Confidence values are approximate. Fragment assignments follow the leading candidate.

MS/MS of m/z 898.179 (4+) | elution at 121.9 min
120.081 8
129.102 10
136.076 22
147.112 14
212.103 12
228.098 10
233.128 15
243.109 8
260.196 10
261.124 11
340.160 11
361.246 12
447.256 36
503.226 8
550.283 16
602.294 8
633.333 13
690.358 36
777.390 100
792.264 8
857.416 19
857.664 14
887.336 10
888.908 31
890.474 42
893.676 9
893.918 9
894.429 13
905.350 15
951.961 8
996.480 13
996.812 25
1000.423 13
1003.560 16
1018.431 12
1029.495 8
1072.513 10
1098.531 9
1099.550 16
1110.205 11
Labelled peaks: imm. F at 120.081, y1-H2O at 129.102, imm. Y at 136.076, y1 at 147.112, a2 at 233.128, b2-H2O at 243.109, y2 at 260.196, b2 at 261.124, int. PNQ at 340.160, y3 at 361.246, b4 at 503.226, y9++ at 550.283, b5 at 602.294, precursor-NH3++++ at 893.676, y16++ at 951.961, y24+++ at 996.480, y24+++ isotope at 996.812, y25+++ at 1029.495, y9 at 1099.550, y27+++ at 1110.205
Peptide matches:
1. YPNQVYYRPVDQYSNQNNFVHDC(cam)VNITIK via the M+1 peak, moderate

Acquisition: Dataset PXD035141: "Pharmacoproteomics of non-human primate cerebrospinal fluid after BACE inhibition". Organism: Macaca mulatta. Pharmacoproteomics of rhesus macaque cerebrospinal fluid after a single oral dose of the BACE inhibitor MBI-4 or vehicle, to find in vivo BACE1 substrates. CSF was sampled before dosing and at 12 and 24 h after dosing, with three animals per dose level. Recorded for this sample: material: cerebrospinal fluid. Cleavage enzyme: trypsin. The instrument in this experiment was Q Exactive; ions were fragmented by HCD.